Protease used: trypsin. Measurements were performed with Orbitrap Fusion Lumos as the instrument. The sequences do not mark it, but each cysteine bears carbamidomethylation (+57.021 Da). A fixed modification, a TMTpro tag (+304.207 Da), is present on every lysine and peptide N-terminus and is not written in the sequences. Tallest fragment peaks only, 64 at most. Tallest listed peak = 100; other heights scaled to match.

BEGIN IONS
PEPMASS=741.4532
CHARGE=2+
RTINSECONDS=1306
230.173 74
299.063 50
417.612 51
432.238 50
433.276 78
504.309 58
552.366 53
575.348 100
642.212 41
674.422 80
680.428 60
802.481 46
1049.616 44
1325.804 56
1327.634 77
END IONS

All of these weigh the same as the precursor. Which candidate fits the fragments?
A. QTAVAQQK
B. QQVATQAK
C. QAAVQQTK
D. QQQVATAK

Which one? C, QAAVQQTK. Matched b and y ion counts: 2 for A, 2 for B, 8 for C and 2 for D.

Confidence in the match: 0.99
Assignments: y2 (552.366), y3 (680.428), y7 (1049.616), b1 (433.276), b2 (504.309), b3 (575.348), b4 (674.422), b5 (802.481)